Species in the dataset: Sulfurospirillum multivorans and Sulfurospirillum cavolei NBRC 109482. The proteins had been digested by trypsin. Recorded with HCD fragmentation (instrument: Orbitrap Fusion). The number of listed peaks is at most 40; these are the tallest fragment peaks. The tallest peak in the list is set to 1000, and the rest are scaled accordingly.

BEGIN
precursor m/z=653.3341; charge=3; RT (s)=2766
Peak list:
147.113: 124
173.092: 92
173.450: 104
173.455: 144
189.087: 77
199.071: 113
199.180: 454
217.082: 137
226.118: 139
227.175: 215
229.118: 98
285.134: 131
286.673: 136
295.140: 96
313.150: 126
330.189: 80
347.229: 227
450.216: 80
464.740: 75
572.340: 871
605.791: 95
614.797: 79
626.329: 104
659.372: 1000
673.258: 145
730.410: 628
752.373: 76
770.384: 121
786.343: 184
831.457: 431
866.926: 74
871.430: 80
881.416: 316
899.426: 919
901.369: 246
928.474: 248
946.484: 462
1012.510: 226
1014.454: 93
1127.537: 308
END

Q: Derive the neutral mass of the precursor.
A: The value is 1956.980 Da, the product of (m/z − 1.00728) and 3.

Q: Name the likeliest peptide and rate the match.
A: IIFHDGSELDTASPQSIK [high]

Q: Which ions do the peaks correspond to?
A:
- y1+ +K, 147.113
- y3+ +SI, 347.229
- y5+ +PQ, 572.340
- y5++, 286.673
- y6+ +S, 659.372
- y6++, 330.189
- y7+ +A, 730.410
- y8+ +T, 831.457
- y9+ +D, 946.484
- b2+ +II, 227.175
- b5+ +FHD, 626.329
- b7+ +GS, 770.384
- b8+ +E, 899.426
- b8++, 450.216
- b9+ +L, 1012.510
- b10+ +D, 1127.537
- b11++ +T, 614.797
- y9-H2O+, 928.474
- y9-H2O++, 464.740
- b7-H2O+, 752.373
- b8-H2O+, 881.416
- b11-H2O++, 605.791
- a2+, 199.180
- a8+, 871.430
- internal-TA, 173.092
- internal-SE-CO, 189.087
- internal-SE-H2O, 199.071
- internal-SE, 217.082
- internal-PQ, 226.118
- internal-LD, 229.118
- internal-FH, 285.134
- internal-SPQ-H2O, 295.140
- internal-SPQ, 313.150

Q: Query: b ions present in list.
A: b2, b5, b7, b8, b9, b10 and b11.

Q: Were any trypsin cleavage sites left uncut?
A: There are none.

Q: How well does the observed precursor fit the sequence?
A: Compared with the calculated m/z (653.3337), the error amounts to +0.6 ppm.